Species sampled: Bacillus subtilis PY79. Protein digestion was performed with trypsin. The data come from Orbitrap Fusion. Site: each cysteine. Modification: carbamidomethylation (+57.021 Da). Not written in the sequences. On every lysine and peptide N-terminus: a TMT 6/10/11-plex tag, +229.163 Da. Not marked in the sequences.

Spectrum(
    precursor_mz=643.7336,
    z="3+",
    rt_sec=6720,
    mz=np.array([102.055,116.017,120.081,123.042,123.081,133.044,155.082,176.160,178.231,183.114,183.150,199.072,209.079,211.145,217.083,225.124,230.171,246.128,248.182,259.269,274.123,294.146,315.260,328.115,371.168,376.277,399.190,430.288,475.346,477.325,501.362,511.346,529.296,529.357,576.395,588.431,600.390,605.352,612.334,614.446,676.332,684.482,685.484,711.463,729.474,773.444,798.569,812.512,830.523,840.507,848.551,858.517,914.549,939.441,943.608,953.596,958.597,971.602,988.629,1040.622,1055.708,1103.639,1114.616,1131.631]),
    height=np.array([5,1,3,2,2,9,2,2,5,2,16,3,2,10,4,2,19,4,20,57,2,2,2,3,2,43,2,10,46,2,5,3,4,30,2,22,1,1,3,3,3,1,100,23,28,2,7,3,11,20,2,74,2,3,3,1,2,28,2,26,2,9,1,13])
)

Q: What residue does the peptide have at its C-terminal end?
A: K, that is, lysine.

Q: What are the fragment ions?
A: {"y1": 376.277, "y2": 475.346, "y3": 588.431, "y4": 685.484, "y5": 798.569, "y6": 958.597, "b2": 430.288, "b3": 529.357, "b5": 729.474, "b6": 858.517, "b7": 971.602, "b8": 1131.631, "b3-H2O": 511.346, "b5-H2O": 711.463, "b6-H2O": 840.507, "b7-H2O": 953.596, "a1": 315.260, "a3": 501.362, "a6": 830.523, "a7": 943.608, "a8": 1103.639, "internal-LP-CO": 183.150, "internal-SE-H2O": 199.072, "internal-LP": 211.145, "internal-SE": 217.083, "internal-LC-CO": 246.128, "internal-LC": 274.123, "imm. E": 102.055, "imm. C(cam)": 133.044, "tag ion": 230.171}

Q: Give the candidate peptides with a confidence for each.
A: LSVLSELCLPLVK
P(correct): 0.99

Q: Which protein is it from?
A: Ribosomal RNA small subunit methyltransferase G (rsmG, P25813), residues 152 to 164.

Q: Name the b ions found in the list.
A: b2, b3, b5, b6, b7 and b8.